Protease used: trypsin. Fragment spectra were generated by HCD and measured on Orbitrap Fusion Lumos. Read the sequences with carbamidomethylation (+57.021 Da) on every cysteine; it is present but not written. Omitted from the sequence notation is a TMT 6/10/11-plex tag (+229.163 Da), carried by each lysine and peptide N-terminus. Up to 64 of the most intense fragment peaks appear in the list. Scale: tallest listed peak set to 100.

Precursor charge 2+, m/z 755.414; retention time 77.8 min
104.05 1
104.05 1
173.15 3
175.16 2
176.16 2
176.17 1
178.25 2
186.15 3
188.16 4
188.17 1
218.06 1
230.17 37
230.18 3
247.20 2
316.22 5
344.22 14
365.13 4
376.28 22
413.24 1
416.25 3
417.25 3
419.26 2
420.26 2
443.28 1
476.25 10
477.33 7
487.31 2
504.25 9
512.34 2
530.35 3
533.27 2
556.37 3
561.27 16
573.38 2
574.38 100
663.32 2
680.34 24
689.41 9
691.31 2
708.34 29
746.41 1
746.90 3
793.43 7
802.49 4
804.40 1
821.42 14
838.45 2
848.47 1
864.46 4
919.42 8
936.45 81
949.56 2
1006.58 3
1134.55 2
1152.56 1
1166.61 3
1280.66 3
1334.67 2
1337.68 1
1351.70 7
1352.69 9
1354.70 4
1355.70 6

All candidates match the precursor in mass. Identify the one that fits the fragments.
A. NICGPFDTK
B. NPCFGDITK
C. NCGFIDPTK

NCGFIDPTK, labeled C.

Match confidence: 0.99
Matched peaks: {"internal CG": 218.06, "whole tag": 230.17, "a1": 316.22, "b1": 344.22, "internal CGF": 365.13, "y1": 376.28, "a2": 476.25, "y2": 477.33, "b2": 504.25, "a3": 533.27, "y3-H2O": 556.37, "b3": 561.27, "y3": 574.38, "a4": 680.34, "y4": 689.41, "b4-NH3": 691.31, "b4": 708.34, "parent-H2O++": 746.41, "parent-NH3++": 746.90, "a5": 793.43, "y5": 802.49, "b5-NH3": 804.40, "b5": 821.42, "b6-NH3": 919.42, "b6": 936.45, "y6": 949.56, "y7": 1006.58, "b8": 1134.55, "y8": 1166.61}